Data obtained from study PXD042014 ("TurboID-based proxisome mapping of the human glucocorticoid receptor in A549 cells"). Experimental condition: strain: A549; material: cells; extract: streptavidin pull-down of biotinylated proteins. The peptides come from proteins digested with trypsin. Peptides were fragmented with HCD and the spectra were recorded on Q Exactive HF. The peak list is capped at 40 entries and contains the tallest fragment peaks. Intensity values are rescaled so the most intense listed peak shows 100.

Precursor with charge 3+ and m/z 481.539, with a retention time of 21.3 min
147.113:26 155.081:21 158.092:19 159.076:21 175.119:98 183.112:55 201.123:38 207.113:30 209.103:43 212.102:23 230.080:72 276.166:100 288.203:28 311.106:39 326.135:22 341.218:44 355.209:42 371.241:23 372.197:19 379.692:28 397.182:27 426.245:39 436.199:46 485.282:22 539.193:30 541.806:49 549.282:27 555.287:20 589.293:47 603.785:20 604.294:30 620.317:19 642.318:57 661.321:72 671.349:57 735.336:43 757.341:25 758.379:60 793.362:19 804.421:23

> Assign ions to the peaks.
147.113 -> y1 +K, 355.209 -> y3 +HA, 426.245 -> y4 +A, 555.287 -> y5 +E, 642.318 -> y6 +S, 757.341 -> y7 +D, 311.106 -> b2 +YM[Oxidation], 539.193 -> b4 +NN, 201.123 -> y2-NH3

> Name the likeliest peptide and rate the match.
YM[Oxidation]NNFDSEAHAK, confident

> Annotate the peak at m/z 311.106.
The ion b2 gives the peak at m/z 311.106; it corresponds to the first 2 residues (YM), charge 1+.

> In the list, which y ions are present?
y1, y3, y4, y5, y6 and y7.

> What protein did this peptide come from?
Integrator complex subunit 10 (INTS10, Q9NVR2), residues 294 to 305.